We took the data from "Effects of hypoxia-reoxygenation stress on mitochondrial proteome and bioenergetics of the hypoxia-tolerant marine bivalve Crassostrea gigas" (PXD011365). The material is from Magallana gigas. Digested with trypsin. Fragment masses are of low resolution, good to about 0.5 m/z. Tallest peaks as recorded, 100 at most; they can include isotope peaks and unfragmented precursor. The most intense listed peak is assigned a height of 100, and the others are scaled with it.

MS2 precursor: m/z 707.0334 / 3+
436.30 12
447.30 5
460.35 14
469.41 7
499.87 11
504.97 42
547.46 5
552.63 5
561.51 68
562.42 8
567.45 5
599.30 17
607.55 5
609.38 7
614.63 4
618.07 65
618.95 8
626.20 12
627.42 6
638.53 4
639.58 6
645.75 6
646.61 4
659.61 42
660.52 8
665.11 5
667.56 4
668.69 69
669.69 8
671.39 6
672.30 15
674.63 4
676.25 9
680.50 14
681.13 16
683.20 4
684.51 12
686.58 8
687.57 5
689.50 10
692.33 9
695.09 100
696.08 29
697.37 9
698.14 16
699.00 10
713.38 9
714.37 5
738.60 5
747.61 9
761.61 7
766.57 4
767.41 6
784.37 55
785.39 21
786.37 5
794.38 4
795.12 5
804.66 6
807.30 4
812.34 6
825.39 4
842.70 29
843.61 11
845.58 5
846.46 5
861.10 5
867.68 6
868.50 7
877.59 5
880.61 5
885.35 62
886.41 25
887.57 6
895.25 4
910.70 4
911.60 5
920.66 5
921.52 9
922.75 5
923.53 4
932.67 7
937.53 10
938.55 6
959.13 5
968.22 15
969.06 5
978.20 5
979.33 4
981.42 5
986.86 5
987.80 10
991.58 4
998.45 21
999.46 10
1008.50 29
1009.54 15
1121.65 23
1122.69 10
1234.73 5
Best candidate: IAANQQPTIAIITANYC[Carbamidomethyl]EK (firm)
Modifications: carbamidomethylation on C17; Molecular formula: C92H151N25O30S; Theoretical neutral mass: 2118.0779 Da; Share of listed intensity explained: 63%; Cleavages seen: 10 of 18; Order not fixed by the main ion series: I1-A2, A3-Q6, P7-I9, C17-K19
Assigned peaks: 436.30 (y3+), 460.35 (b9-H2O++), 499.87 (y8++), 504.97 (b10++), 561.51 (b11++), 599.30 (y4+), 618.07 (b12++), 626.20 (b6+), 659.61 (b13-H2O++), 668.69 (b13++), 695.09 (b14-H2O++), 713.38 (y5+), 714.37 (y5+ 13C), 747.61 (y13++), 784.37 (y6+), 785.39 (y6+ 13C), 842.70 (b16++), 885.35 (y7+), 886.41 (y7+ 13C), 937.53 (b9+), 938.55 (b9+ 13C), 968.22 (y17++), 981.42 (y8-NH3+), 998.45 (y8+), 999.46 (y8+ 13C), 1008.50 (b10+), 1009.54 (b10+ 13C), 1121.65 (b11+), 1122.69 (b11+ 13C), 1234.73 (b12+)